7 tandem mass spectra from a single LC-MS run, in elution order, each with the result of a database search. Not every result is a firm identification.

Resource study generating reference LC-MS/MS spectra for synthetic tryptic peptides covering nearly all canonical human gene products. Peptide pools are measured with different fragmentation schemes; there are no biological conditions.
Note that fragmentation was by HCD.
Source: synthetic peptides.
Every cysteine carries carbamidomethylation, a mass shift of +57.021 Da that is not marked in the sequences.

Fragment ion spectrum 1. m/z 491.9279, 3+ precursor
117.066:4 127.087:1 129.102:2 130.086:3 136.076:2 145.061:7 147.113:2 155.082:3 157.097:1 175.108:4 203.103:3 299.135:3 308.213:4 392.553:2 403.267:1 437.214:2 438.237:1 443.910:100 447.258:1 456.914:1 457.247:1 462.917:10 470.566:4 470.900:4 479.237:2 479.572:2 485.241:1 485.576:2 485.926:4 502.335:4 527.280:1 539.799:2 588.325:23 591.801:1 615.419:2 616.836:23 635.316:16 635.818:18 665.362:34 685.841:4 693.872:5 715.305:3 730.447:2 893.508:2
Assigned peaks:
mz,ion
147.113,y1
403.267,y3
502.335,y4
615.419,y5
308.213,y5²⁺
730.447,y6
893.508,y7
447.258,y7²⁺
539.799,y9²⁺
588.325,y10²⁺
616.836,y11²⁺
665.362,y12²⁺
443.910,y12³⁺
693.872,y13²⁺
462.917,y13³⁺
145.061,b2
299.135,b4
129.102,y1-H2O
130.086,y1-NH3
117.066,a2
485.926,precursor-H2O³⁺
437.214,internal PGPGQ
136.076,Imm-Y
Sequences that fit: {"SGPGPGQYDIVQKK": 0.99}
Calculated mass: 1472.7623 Da; Bonds covered: 11 of 13; Order taken from the database: G6-Q7, Q12-K13

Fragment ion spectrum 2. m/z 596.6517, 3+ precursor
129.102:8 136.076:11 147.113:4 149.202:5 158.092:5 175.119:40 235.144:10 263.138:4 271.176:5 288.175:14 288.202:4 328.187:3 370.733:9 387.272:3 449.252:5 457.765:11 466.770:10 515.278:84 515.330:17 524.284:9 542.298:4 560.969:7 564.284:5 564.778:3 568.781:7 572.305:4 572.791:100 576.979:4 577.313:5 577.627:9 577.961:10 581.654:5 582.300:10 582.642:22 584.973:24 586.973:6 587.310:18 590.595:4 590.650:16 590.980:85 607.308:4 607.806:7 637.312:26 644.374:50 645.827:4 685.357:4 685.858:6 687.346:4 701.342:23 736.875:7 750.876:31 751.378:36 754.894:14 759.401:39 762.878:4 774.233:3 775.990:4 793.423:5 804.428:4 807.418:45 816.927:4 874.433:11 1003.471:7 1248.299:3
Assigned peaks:
mz,ion
175.119,y1
288.202,y2
387.272,y3
515.330,y4
644.374,y5
759.401,y6
874.433,y7
1003.471,y8
607.308,y10²⁺
685.357,y11²⁺
542.298,y13³⁺
263.138,b2
288.175,b4²⁺
457.765,b7²⁺
515.278,b8²⁺
572.791,b9²⁺
637.312,b10²⁺
701.342,b11²⁺
750.876,b12²⁺
807.418,b13²⁺
158.092,y1-NH3
271.176,y2-NH3
754.894,y12-NH3²⁺
804.428,y13-NH3²⁺
328.187,b5-NH3²⁺
449.252,b7-NH3²⁺
564.284,b9-NH3²⁺
235.144,a2
590.650,precursor-H2O³⁺
590.980,precursor-NH3³⁺
136.076,Imm-Y
685.858,y11²⁺+i
751.378,b12²⁺+i
Sequences that fit: {"YVRRPIEDDEQVIR": 0.99}
Calculated mass: 1786.9326 Da; Bonds covered: 12 of 13; Order taken from the database: P5-I6

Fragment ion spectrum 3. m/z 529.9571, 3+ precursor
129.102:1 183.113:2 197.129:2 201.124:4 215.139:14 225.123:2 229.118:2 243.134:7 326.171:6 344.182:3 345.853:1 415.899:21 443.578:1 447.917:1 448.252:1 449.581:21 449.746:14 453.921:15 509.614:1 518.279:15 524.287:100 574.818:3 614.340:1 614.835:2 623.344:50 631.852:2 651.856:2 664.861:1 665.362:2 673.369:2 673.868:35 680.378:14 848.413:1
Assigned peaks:
mz,ion
631.852,y11²⁺
680.378,y12²⁺
453.921,y12³⁺
229.118,b2
326.171,b3
129.102,y1-H2O
623.344,y11-NH3²⁺
201.124,a2
524.287,precursor-NH3³⁺
197.129,internal VP
215.139,internal TL
344.182,internal ETL
Sequences that fit: {"EVPSINKETLTTQK": 0.60}

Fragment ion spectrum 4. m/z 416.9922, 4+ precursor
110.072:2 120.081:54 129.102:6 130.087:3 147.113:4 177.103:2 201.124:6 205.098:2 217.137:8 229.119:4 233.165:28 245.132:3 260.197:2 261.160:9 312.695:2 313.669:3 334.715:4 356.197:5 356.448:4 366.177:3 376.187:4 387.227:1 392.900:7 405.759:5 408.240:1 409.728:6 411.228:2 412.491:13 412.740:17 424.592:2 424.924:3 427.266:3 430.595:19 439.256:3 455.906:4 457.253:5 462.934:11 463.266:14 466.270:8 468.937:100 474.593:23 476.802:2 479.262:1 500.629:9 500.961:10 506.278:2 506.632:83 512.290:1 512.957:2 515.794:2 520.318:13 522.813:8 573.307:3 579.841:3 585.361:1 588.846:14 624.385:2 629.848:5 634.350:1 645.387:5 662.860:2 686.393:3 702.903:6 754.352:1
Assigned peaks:
mz,ion
147.113,y1
260.197,y2
624.385,y5
312.695,y5²⁺
427.266,y7²⁺
476.802,y8²⁺
520.318,y9²⁺
588.846,y10²⁺
392.900,y10³⁺
645.387,y11²⁺
430.595,y11³⁺
702.903,y12²⁺
468.937,y12³⁺
506.632,y13³⁺
261.160,b2
376.187,b3
313.669,b5²⁺
129.102,y1-H2O
130.087,y1-NH3
579.841,y10-H2O²⁺
512.290,b9-H2O²⁺
233.165,a2
412.491,precursor-H2O⁴⁺
412.740,precursor-NH3⁴⁺
201.124,internal VT
229.119,internal LD
366.177,internal DIH
479.262,internal LDIH
110.072,Imm-H
120.081,Imm-F
Sequences that fit: {"FLDIHSVTKNHLLK": 0.99}
Calculated mass: 1663.9410 Da; Bonds covered: 10 of 13; Order taken from the database: T8-K9, N10-L12

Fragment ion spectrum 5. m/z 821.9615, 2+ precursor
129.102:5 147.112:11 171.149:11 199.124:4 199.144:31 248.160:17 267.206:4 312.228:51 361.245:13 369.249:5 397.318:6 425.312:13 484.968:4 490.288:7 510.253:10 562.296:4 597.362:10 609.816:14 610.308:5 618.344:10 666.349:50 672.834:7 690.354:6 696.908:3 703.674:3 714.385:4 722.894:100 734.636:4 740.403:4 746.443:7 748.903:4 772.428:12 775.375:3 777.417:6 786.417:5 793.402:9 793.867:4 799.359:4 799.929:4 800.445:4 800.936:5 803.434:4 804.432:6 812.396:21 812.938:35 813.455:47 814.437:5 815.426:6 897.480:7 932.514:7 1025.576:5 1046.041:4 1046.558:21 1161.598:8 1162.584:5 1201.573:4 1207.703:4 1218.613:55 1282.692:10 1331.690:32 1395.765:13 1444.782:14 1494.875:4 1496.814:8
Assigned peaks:
mz,ion
147.112,y1
248.160,y2
361.245,y3
490.288,y4
618.344,y5
746.443,y6
932.514,y7
1046.558,y8
1161.598,y9
1218.613,y10
609.816,y10²⁺
1331.690,y11
666.349,y11²⁺
1444.782,y12
722.894,y12²⁺
772.428,y13²⁺
199.144,b2
312.228,b3
425.312,b4
597.362,b6
897.480,b8
1025.576,b9
1282.692,b11
1395.765,b12
1496.814,b13
748.903,b13²⁺
129.102,y1-H2O
1201.573,y10-NH3
714.385,y12-NH3²⁺
740.403,b13-NH3²⁺
171.149,a2
397.318,a4
813.455,precursor-NH3²⁺
Sequences that fit: {"VVILGDNWKQELTK": 0.99}
Calculated mass: 1641.9090 Da; Bonds covered: 13 of 13; Order taken from the database: none

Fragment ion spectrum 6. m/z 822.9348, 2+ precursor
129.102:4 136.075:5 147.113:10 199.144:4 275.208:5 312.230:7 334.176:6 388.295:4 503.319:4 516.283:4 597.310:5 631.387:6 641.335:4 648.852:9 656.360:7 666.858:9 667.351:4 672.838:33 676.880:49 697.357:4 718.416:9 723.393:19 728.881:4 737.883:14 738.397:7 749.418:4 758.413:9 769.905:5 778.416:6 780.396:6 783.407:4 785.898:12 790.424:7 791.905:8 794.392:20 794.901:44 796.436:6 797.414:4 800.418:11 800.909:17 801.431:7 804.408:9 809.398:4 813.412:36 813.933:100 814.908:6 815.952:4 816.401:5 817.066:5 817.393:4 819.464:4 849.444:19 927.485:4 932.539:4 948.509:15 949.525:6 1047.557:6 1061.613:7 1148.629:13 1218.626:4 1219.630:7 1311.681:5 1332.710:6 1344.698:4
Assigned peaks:
mz,ion
147.113,y1
275.208,y2
388.295,y3
503.319,y4
631.387,y5
718.416,y6
849.444,y7
948.509,y8
1061.613,y9
1148.629,y10
1311.681,y11
656.360,y11²⁺
737.883,y12²⁺
334.176,b3
697.357,b6
796.436,b7
129.102,y1-H2O
728.881,y12-H2O²⁺
785.898,y13-NH3²⁺
778.416,b7-H2O
813.933,precursor-H2O²⁺
136.075,Imm-Y
Sequences that fit: {"GLYYSLVMSQDIKK": 0.99}
Calculated mass: 1643.8593 Da; Bonds covered: 12 of 13; Order taken from the database: G1-L2

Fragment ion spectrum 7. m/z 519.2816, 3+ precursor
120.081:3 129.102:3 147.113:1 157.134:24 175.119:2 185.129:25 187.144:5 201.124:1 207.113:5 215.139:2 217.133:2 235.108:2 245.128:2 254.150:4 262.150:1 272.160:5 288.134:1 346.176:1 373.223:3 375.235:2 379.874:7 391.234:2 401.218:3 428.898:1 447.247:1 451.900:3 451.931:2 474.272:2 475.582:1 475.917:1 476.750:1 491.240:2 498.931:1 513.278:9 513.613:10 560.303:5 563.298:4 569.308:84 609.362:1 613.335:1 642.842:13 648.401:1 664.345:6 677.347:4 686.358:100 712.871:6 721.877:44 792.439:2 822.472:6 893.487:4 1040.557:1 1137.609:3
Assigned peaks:
mz,ion
175.119,y1
262.150,y2
375.235,y3
563.298,y5
664.345,y6
792.439,y7
893.487,y8
447.247,y8²⁺
1040.557,y9
1137.609,y10
569.308,y10²⁺
642.842,y11²⁺
428.898,y11³⁺
686.358,y12²⁺
721.877,y13²⁺
185.129,b2
272.160,b3
560.303,y10-H2O²⁺
677.347,y12-H2O²⁺
712.871,y13-H2O²⁺
254.150,b3-H2O
401.218,b4-H2O
157.134,a2
513.278,precursor-H2O³⁺
201.124,internal LS
207.113,internal SF-CO
217.133,internal FP-CO
235.108,internal SF
245.128,internal FP
346.176,internal PFT
474.272,internal PFTK
120.081,Imm-F
513.613,precursor-H2O³⁺+i
Sequences that fit: {"LASFPFTKTGMLSR": 0.99}
Calculated mass: 1554.8228 Da; Bonds covered: 12 of 13; Order taken from the database: G10-M11